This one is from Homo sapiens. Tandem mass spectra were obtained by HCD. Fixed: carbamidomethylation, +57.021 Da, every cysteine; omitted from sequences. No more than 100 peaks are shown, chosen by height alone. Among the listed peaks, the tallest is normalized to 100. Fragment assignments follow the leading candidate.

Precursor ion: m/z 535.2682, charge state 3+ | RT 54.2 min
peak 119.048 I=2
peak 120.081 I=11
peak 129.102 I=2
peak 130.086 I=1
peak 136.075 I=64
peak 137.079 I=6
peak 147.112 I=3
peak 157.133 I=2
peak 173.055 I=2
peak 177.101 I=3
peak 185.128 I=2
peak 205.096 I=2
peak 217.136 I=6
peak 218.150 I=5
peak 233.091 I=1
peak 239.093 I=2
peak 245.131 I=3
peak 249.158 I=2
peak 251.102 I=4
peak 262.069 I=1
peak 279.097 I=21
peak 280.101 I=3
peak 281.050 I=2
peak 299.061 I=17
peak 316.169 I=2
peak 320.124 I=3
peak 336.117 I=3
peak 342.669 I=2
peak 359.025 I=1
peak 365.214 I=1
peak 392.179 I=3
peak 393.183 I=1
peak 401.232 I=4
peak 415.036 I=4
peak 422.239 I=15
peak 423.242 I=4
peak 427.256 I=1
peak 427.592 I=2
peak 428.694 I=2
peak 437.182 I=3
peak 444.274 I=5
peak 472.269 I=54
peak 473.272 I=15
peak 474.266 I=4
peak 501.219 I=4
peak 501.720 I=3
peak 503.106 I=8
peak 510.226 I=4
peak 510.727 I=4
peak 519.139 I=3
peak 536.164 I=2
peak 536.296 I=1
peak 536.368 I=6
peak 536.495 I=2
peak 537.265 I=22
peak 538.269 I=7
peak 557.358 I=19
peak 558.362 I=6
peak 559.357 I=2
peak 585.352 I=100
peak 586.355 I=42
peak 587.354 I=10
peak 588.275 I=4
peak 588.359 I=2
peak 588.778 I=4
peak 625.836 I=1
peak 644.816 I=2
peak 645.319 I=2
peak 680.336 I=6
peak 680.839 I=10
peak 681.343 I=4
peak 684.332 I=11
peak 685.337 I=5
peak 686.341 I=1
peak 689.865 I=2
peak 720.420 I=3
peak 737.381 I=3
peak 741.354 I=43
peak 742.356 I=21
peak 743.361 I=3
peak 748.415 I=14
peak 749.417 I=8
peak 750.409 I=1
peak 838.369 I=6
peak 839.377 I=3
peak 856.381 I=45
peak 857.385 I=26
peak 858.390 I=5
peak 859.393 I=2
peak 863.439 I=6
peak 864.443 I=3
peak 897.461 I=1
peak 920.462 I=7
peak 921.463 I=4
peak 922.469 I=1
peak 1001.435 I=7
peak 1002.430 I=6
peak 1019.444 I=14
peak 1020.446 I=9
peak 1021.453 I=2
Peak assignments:
mz,ion
147.112,y1 +K
218.150,y2 +A
365.214,y3 +F
422.239,y4 +G
537.265,y5 +D
684.332,y6 +F
342.669,y6++
741.354,y7 +G
856.381,y8 +D
428.694,y8++
1019.444,y9 +Y
510.226,y9++
401.232,b3 +RML
472.269,b4 +A
585.352,b5 +I
748.415,b6 +Y
863.439,b7 +D
920.462,b8 +G
129.102,y1-H2O
130.086,y1-NH3
838.369,y8-H2O
1001.435,y9-H2O
501.219,y9-H2O++
444.274,a4
557.358,a5
720.420,a6
157.133,internal LA-CO
173.055,internal DG
177.101,internal GF-CO
185.128,internal LA
205.096,internal GF
217.136,internal ML-CO
245.131,internal ML
251.102,internal YD-CO
279.097,internal YD
316.169,internal MLA
320.124,internal DGF
336.117,internal YDG
392.179,internal IYD
120.081,immonium F
136.075,immonium Y
137.079,immonium Y isotope
280.101,internal YD isotope
393.183,internal IYD isotope
423.242,y4 isotope
473.272,b4 isotope
501.720,y9-H2O++ isotope
510.727,y9++ isotope
538.269,y5 isotope
558.362,a5 isotope
586.355,b5 isotope
587.354,b5 2nd isotope
588.359,b5 3rd isotope
685.337,y6 isotope
686.341,y6 2nd isotope
742.356,y7 isotope
743.361,y7 2nd isotope
749.417,b6 isotope
839.377,y8-H2O isotope
857.385,y8 isotope
858.390,y8 2nd isotope
859.393,y8 3rd isotope
864.443,b7 isotope
921.463,b8 isotope
922.469,b8 2nd isotope
1002.430,y9-H2O isotope
1020.446,y9 isotope
1021.453,y9 2nd isotope
Rank 1: RMLAIYDGFDGFAK (confidence 0.99)
Chemical formula: C74H110N18O20S
Calculated monoisotopic mass: 1602.7864 Da
Precursor mass error: -2.3 ppm
Explained intensity: 87%
Protein match: ATP-dependent 6-phosphofructokinase, platelet type (PFKP, Q01813)
Position in protein: 442-455
Organism: Homo sapiens